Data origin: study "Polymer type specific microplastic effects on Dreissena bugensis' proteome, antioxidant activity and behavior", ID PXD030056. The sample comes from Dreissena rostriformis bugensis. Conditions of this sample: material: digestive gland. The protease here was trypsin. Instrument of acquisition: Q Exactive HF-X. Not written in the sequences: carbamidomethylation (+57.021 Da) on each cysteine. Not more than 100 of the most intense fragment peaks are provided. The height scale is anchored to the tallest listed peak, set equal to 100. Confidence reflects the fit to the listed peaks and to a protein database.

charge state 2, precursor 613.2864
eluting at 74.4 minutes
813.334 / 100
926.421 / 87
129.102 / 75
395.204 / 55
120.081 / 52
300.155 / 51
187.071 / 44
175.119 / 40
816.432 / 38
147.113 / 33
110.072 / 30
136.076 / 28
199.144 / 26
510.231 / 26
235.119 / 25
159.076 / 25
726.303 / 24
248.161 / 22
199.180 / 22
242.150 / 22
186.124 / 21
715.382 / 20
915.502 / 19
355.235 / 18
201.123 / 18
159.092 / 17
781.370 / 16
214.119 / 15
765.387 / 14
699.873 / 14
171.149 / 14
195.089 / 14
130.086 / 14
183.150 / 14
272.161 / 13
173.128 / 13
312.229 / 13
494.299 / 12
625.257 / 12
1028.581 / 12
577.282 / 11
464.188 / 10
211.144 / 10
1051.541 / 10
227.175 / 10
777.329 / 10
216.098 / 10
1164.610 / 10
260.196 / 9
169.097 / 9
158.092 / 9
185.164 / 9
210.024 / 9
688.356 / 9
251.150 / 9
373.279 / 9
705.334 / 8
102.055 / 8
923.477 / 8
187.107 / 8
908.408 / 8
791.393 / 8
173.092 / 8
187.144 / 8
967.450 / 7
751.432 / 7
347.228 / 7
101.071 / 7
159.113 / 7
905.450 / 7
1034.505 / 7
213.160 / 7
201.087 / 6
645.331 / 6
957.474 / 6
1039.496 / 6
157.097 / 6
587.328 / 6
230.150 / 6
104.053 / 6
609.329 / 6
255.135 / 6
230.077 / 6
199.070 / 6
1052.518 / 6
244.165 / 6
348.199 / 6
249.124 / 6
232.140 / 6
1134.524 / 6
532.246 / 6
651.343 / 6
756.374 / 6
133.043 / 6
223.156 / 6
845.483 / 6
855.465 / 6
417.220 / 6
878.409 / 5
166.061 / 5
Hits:
- DAILSTDDYGR 99%
Elemental formula: C51H80N14O21; Precursor error: -3.3 ppm; Intensity explained: 34%; Order taken from the database: D1-A2
Explained peaks: 175.12 y1; 232.14 y2; 395.20 y3; 510.23 y4; 625.26 y5; 726.30 y6; 813.33 y7; 926.42 y8; 1039.50 y9; 187.07 b2; 300.16 b3; 158.09 y1-NH3; 908.41 y8-H2O; 159.08 a2; 272.16 a3; 136.08 imm Y
Probably co-isolated: VVLVTGAGQGLGR [z=2] - 199.14 b2; 312.23 b3; 587.33 y6; 715.38 y8; 816.43 y9; 915.50 y10; 1028.58 y11